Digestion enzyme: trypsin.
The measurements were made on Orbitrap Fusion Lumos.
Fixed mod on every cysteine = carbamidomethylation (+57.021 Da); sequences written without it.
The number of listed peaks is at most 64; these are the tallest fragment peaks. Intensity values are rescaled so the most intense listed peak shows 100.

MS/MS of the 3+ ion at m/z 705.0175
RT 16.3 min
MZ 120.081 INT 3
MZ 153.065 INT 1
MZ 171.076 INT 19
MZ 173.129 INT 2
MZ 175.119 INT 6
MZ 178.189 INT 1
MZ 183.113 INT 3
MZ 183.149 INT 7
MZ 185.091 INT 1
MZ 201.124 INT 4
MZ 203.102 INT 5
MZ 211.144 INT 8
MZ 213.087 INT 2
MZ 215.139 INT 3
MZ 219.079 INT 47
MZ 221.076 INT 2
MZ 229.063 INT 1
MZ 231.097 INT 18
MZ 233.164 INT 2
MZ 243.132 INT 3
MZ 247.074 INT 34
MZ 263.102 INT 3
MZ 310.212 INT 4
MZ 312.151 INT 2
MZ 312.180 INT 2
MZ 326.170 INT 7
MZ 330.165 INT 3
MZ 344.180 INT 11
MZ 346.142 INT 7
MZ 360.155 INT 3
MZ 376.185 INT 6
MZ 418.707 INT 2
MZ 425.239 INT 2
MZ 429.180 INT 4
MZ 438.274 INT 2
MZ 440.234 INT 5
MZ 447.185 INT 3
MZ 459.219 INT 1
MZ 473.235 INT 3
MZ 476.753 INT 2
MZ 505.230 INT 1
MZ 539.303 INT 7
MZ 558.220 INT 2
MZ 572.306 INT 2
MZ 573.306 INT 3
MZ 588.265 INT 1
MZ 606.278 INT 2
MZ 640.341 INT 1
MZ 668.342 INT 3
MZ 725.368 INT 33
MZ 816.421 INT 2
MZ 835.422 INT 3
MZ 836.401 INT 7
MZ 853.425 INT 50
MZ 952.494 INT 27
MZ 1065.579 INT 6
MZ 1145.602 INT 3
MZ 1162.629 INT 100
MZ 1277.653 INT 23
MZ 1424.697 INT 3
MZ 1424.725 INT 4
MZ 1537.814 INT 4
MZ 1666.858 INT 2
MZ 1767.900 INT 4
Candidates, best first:
1. DMVTELFDPLVQGEVQHR (confidence 99%)
Precursor error: -0.2 ppm; Explained intensity: 91%; Backbone bonds with an ion: 16 of 17; Order not fixed by the main ion series: D1-M2
Ion assignments:
MZ 120.081 INT 3 <imm(F)>
MZ 153.065 INT 1 <n/a>
MZ 171.076 INT 19 <n/a>
MZ 173.129 INT 2 <int(VT-CO)>
MZ 175.119 INT 6 <y1>
MZ 178.189 INT 1 <n/a>
MZ 183.113 INT 3 <int(VT-H2O)>
MZ 183.149 INT 7 <int(PL-CO)>
MZ 185.091 INT 1 <int(DP-CO)>
MZ 201.124 INT 4 <int(VT)>
MZ 203.102 INT 5 <int(TE-CO)>
MZ 211.144 INT 8 <int(PL)>
MZ 213.087 INT 2 <int(DP)>
MZ 215.139 INT 3 <int(EL-CO)>
MZ 219.079 INT 47 <a2>
MZ 221.076 INT 2 <n/a>
MZ 229.063 INT 1 <b2-H2O>
MZ 231.097 INT 18 <int(TE)>
MZ 233.164 INT 2 <n/a>
MZ 243.132 INT 3 <int(EL)>
MZ 247.074 INT 34 <b2>
MZ 263.102 INT 3 <int(FD)>
MZ 310.212 INT 4 <int(PLV)>
MZ 312.151 INT 2 <n/a>
MZ 312.180 INT 2 <y2>
MZ 326.170 INT 7 <int(DPL)>
MZ 330.165 INT 3 <int(VTE)>
MZ 344.180 INT 11 <int(TEL)>
MZ 346.142 INT 7 <b3>
MZ 360.155 INT 3 <int(FDP)>
MZ 376.185 INT 6 <int(LFD)>
MZ 418.707 INT 2 <y7-NH3 2+>
MZ 425.239 INT 2 <int(DPLV)>
MZ 429.180 INT 4 <b4-H2O>
MZ 438.274 INT 2 <n/a>
MZ 440.234 INT 5 <y3>
MZ 447.185 INT 3 <b4>
MZ 459.219 INT 1 <n/a>
MZ 473.235 INT 3 <int(LFDP)>
MZ 476.753 INT 2 <y8 2+>
MZ 505.230 INT 1 <int(ELFD)>
MZ 539.303 INT 7 <y4>
MZ 558.220 INT 2 <b5-H2O>
MZ 572.306 INT 2 <n/a>
MZ 573.306 INT 3 <y10-NH3 2+>
MZ 588.265 INT 1 <n/a>
MZ 606.278 INT 2 <n/a>
MZ 640.341 INT 1 <n/a>
MZ 668.342 INT 3 <y5>
MZ 725.368 INT 33 <y6>
MZ 816.421 INT 2 <n/a>
MZ 835.422 INT 3 <y7-H2O>
MZ 836.401 INT 7 <n/a>
MZ 853.425 INT 50 <y7>
MZ 952.494 INT 27 <y8>
MZ 1065.579 INT 6 <y9>
MZ 1145.602 INT 3 <y10-NH3>
MZ 1162.629 INT 100 <y10>
MZ 1277.653 INT 23 <y11>
MZ 1424.697 INT 3 <n/a>
MZ 1424.725 INT 4 <y12>
MZ 1537.814 INT 4 <y13>
MZ 1666.858 INT 2 <y14>
MZ 1767.900 INT 4 <y15>